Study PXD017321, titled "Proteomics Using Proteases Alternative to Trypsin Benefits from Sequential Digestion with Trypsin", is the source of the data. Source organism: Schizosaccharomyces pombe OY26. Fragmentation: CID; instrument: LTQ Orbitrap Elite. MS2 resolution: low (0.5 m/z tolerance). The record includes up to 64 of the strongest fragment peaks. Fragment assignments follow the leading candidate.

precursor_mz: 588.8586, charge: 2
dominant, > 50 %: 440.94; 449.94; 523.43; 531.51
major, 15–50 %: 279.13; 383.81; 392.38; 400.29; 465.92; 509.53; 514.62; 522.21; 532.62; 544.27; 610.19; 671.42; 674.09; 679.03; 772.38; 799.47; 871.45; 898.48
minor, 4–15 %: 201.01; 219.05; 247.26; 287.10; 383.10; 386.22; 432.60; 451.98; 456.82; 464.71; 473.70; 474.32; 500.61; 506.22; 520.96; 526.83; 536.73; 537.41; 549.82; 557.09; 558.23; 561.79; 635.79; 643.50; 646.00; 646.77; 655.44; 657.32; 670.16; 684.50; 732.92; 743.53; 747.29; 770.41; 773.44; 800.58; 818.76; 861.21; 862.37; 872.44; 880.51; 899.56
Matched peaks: {"279.13": "y2", "449.94": "b8²⁺", "506.22": "y4", "523.43": "b9²⁺", "531.51": "y9²⁺", "671.42": "b6", "799.47": "b7", "800.58": "b7 M+1", "880.51": "b8-H2O", "898.48": "b8", "899.56": "b8 M+1"}
Leading candidate: DGRKTIKVFL - near certain
Mods: none
Elemental formula: C54H93N15O14
Precursor error: +0.0 ppm
Intensity explained: 32%
Residues the ladder does not order: G2-I6